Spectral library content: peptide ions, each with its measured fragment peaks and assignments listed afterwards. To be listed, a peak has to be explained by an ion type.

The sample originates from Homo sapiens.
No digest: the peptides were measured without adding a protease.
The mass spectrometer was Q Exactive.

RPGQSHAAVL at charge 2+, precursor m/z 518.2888
171.11 1 internal-AV
231.17 3 y2
526.27 2 b5
635.34 11 a6
663.33 33 b6
706.37 8 a7
716.35 1 b7-H2O
734.37 62 b7
777.41 9 a8
788.38 2 b8-NH3
805.40 100 b8
886.45 1 b9-H2O
904.47 23 b9
1035.56 21 parent
How sure: confident, 99%

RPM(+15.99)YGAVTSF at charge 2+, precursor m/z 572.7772
120.08 24 immonium F
161.09 7 internal-TS-CO
166.09 47 y1
171.08 8 internal-TS-H2O
189.09 20 internal-TS
235.11 6 y2-H2O
253.12 53 y2
292.13 4 internal-YGA
354.17 7 y3
621.28 12 b5
628.32 6 b6-CH4SO
664.32 5 a6
692.32 76 b6
727.39 28 b7-CH4SO
763.39 43 a7
791.39 100 b7
828.43 23 b8-CH4SO
864.44 20 a8
874.42 51 b8-H2O
892.43 76 b8
915.47 14 b9-CH4SO
951.47 10 a9
961.45 20 b9-H2O
979.46 28 b9
How sure: confident, 99%